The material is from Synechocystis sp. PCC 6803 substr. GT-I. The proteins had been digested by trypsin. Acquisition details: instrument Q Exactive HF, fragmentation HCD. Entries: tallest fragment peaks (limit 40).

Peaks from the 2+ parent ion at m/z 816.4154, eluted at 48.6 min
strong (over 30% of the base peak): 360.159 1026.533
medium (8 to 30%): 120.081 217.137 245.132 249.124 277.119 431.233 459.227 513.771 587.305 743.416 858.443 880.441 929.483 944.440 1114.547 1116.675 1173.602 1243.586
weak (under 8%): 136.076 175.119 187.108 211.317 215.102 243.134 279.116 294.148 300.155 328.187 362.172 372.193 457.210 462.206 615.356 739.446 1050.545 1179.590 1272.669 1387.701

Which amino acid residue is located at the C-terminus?
Arginine [R].

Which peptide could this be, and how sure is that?
MLDVFPAN[Deamidated]QQAQIR
Conf.: 98%

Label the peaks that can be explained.
120.081 imm. F, 175.119 y1, 187.108 internal DV-28, 215.102 internal DV, 217.137 a2, 245.132 b2, 328.187 internal LDV, 360.159 b3, 362.172 internal DVF, 431.233 a4, 459.227 b4, 513.771 y9^2, 587.305 y10^2, 615.356 y5, 743.416 y6, 858.443 y7, 929.483 y8, 1026.533 y9, 1173.602 y10, 1272.669 y11, 1387.701 y12